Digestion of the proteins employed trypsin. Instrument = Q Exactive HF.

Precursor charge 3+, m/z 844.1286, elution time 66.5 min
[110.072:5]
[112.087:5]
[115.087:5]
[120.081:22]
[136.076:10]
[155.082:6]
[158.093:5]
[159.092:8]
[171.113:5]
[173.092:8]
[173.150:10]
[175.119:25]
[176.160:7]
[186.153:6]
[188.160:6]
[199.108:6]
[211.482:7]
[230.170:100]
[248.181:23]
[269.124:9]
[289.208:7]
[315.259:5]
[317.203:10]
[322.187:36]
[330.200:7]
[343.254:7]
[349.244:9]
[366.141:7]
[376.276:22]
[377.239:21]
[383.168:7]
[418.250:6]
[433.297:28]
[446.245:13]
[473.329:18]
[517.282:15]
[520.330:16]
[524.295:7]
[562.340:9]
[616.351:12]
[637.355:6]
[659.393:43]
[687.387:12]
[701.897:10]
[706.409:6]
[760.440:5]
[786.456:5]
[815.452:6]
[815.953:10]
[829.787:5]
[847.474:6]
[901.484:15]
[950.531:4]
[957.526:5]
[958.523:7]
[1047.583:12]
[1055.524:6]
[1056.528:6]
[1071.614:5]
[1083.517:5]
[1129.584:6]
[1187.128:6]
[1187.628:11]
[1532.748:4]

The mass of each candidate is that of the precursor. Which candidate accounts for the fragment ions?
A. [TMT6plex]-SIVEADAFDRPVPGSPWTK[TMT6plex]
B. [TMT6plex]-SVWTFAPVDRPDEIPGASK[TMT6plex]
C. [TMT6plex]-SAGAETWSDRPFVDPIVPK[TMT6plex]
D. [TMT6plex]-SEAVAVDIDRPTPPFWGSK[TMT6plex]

Answer: D
Matches (b and y ions) = 5 for A, 2 for B, 3 for C and 14 for D.

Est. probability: 98%
Identified fragments:
m/z 230.170: cleaved tag
m/z 659.393: a5
m/z 120.081: imm F
m/z 376.276: y1
m/z 520.330: y3
m/z 517.282: b3
m/z 901.484: b7
m/z 446.245: b2
m/z 687.387: b5
m/z 616.351: b4
m/z 1047.583: y7
m/z 317.203: b1
m/z 815.953: y12^2 13C
m/z 159.092: imm W
m/z 524.295: y7^2
m/z 289.208: a1
m/z 815.452: y12^2
m/z 706.409: y4
m/z 418.250: a2
m/z 786.456: b6
m/z 112.087: imm R-17
m/z 950.531: y6